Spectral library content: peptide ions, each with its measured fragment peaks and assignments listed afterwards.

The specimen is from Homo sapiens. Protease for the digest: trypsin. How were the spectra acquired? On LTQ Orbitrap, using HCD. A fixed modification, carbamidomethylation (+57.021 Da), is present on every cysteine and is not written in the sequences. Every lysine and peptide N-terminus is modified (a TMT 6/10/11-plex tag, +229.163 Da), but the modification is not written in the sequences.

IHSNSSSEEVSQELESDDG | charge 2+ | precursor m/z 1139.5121
```
138.054/14
173.502/12
173.511/27
204.087/15
216.098/15 (internal SQ)
217.081/5 (internal SE)
225.123/9 (internal EL-18)
230.170/9 (whole tag)
241.082/8
243.134/14 (internal EL)
258.108/5 (internal QE)
274.092/9
328.113/11
343.253/16 (b1)
345.140/26 (internal SQE)
354.166/11
426.082/7
457.149/17
480.313/17 (b2)
527.262/15
536.264/16
586.789/9
591.782/9 (b9-18^2+)
600.788/100 (b9^2+)
650.321/30 (b10^2+)
681.386/10 (b4)
684.831/23 (b11-18^2+)
693.840/13 (b11^2+)
748.860/15 (b12-18^2+)
757.867/9 (b12^2+)
768.423/8 (b5)
822.390/18 (b13^2+)
837.441/5 (b6-18)
855.452/13 (b6)
1071.528/21 (b8)
1172.565/8
1200.567/47 (b9)
1299.638/30 (b10)
1368.659/11 (b11-18)
1386.666/9 (b11)
```
Confidence: very strong